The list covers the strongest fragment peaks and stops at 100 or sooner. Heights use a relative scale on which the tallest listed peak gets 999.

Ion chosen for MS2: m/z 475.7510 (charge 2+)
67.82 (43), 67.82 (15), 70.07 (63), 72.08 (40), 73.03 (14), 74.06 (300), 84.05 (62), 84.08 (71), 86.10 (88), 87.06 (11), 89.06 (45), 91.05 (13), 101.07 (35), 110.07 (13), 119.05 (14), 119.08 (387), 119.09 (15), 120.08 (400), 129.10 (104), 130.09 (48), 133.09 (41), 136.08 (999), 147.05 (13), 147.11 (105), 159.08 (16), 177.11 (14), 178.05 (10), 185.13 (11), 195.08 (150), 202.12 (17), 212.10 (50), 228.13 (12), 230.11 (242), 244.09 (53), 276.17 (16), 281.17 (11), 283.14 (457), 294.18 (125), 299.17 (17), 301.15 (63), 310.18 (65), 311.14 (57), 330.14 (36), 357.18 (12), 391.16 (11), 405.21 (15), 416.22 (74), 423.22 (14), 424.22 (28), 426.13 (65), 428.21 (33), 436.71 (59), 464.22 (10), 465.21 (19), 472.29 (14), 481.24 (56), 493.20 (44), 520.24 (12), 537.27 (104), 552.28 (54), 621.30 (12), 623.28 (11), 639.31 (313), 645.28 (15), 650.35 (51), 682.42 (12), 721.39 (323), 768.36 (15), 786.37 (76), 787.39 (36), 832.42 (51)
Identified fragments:
| m/z | ion |
|---|---|
| 74.06 | a1 |
| 84.05 | immonium E-H2O |
| 84.08 | immonium K-NH3 |
| 86.10 | immonium L/I |
| 87.06 | immonium N |
| 101.07 | immonium Q |
| 120.08 | immonium F |
| 129.10 | y1-H2O |
| 130.09 | y1-NH3 |
| 147.11 | y1 |
| 185.13 | internal AL |
| 202.12 | a2 |
| 212.10 | b2-H2O |
| 228.13 | internal LN |
| 230.11 | b2 |
| 244.09 | internal NE |
| 276.17 | y2-H2O |
| 294.18 | y2 |
| 299.17 | internal ALN |
| 301.15 | b3 |
| 357.18 | internal LNE |
| 391.16 | internal NEF |
| 405.21 | y3-H2O |
| 416.22 | y7-H2O^2 |
| 423.22 | y3 |
| 520.24 | y4-NH3 |
| 537.27 | y4 |
| 639.31 | b6-H2O |
| 650.35 | y5 |
| 721.39 | y6 |
| 786.37 | b7-H2O |
| 832.42 | y7-NH3 |
First choice: TQALNEFK [very high]
Chemical formula: C42H67N11O14
Cleavages seen: 6 of 7
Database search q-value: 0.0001
Residues the ladder does not order: T1-Q2

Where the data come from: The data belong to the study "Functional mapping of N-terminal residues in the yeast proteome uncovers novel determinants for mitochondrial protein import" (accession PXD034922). In terms of species, the sample is from Saccharomyces cerevisiae. Sample conditions: strain: BY4741; material: cells; genotype: ARD1-protein A tagged; treatment: bait Ard1p (NatA); extract: IgG affinity purification of translating ribosomes (sel-TRAP). The protease here was trypsin. MS/MS on Q Exactive, fragmentation by HCD.